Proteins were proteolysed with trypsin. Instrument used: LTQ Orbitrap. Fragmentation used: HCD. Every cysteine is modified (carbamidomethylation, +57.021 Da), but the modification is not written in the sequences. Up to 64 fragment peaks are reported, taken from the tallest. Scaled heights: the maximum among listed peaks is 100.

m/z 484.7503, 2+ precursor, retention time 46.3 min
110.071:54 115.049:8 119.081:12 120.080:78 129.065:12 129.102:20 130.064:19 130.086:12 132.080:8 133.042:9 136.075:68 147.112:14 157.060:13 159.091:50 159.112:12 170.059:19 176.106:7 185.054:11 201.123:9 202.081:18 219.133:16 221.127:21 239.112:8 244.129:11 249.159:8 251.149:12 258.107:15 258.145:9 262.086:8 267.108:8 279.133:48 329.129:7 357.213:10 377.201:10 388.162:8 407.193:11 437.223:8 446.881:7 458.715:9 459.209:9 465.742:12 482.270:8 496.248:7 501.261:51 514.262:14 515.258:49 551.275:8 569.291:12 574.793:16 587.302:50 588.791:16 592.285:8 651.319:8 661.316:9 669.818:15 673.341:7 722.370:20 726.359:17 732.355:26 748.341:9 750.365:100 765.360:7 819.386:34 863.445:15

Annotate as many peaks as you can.
* 219.133 = y2 +LS
* 244.129 = b2 +KD
* 357.213 = b3 +L
* 587.302 = b5 +TE
* 750.365 = b6 +Y
* 863.445 = b7 +L
* 201.123 = y2-H2O
* 569.291 = b5-H2O
* 732.355 = b6-H2O
* 722.370 = a6
* 459.209 = internal-DLTE
* 136.075 = imm Y

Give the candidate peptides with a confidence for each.
KDLTEYLS (prob. 95%)